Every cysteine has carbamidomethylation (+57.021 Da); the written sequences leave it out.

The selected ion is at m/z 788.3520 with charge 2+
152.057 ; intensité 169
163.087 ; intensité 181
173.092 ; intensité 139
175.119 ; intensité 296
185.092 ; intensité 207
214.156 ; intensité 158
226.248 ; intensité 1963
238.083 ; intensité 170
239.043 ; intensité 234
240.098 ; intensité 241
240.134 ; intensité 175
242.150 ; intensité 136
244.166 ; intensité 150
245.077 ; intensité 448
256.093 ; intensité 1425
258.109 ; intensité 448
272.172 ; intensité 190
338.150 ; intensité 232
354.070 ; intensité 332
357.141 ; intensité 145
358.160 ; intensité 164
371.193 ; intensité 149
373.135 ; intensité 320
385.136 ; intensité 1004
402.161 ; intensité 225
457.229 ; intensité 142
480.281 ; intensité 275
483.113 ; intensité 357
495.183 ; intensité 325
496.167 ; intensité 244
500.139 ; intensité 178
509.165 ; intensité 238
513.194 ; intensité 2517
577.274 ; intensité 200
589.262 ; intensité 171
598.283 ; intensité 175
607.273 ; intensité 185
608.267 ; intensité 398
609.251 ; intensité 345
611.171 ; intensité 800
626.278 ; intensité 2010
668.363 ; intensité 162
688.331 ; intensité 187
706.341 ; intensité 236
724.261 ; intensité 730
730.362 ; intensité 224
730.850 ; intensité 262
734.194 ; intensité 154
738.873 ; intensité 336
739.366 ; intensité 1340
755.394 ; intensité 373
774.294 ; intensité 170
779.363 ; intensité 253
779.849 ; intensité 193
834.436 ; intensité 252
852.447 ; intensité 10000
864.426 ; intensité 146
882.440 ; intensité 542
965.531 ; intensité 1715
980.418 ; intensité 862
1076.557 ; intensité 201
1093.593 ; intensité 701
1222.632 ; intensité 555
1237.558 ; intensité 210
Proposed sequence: S(+79.97)ADEQIPSSTSFVK
Match probability: 99%
Modified residues: phosphorylation on S1 | Explained intensity: 72% | Bonds covered: 8 of 13 | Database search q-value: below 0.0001 | Measured neutral mass: 1574.689 Da
Peaks accounted for:
- y4, 480.281
- y6, 668.363
- y7, 755.394
- y8, 852.447
- y9, 965.531
- y10, 1093.593
- y11, 1222.632
- b2, 239.043
- b3, 354.070
- b4, 483.113
- b5, 611.171
- b6, 724.261
- y8-H2O, 834.436
- y10-NH3, 1076.557
- b3-H3PO4, 256.093
- b4-H3PO4, 385.136
- b5-H3PO4, 513.194
- b6-H3PO4, 626.278
- precursor-H3PO4^2, 739.366
- internal PS, 185.092
- internal QI-CO, 214.156
- internal EQ-H2O, 240.098
- internal QI, 242.150
- internal DE, 245.077
- internal EQ, 258.109
- internal EQI, 371.193
- internal DEQ, 373.135
- internal PSSTSF, 607.273

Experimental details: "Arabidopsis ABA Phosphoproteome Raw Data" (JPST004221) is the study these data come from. The sample comes from Arabidopsis thaliana. Sample conditions: strain: Col-0; genotype: wild type; material: shoot; treatment: abscisic acid (ABA); dose: 50 µM; time: 90 min; extract: phosphopeptide enrichment (HAMMOC). Digestion of the proteins employed trypsin. Instrument = Q Exactive; fragmentation = HCD.